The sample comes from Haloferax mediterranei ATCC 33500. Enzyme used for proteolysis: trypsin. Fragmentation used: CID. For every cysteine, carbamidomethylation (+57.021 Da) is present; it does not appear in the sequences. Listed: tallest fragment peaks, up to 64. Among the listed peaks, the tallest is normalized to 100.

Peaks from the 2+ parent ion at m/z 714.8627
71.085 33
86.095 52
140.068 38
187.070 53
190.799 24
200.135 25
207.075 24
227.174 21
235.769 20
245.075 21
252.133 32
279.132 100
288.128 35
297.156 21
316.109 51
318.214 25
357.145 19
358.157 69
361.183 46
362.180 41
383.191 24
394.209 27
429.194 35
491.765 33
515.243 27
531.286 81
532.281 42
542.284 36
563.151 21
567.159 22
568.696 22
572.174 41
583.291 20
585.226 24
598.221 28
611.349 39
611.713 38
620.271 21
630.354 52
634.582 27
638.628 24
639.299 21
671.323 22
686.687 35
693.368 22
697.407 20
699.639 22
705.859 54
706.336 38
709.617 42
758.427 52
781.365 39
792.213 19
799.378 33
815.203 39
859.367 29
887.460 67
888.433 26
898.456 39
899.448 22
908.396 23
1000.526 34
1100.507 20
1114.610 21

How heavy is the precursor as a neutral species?
Take the m/z, subtract 1.00728, multiply what remains by 2, and you get 1427.711 Da.

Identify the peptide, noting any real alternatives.
ADELLEQVGLADR
Probability correct: 90%
Could also be: -

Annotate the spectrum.
361.18: y3, 531.29: y5, 630.35: y6, 758.43: y7, 887.46: y8, 1000.53: y9, 187.07: b2, 316.11: b3, 429.19: b4, 542.28: b5, 671.32: b6, 799.38: b7, 898.46: b8, 491.77: y9-H2O++, 781.37: b7-H2O, 705.86: parent-H2O++, 358.16: internal DEL, 86.10: immonium L/I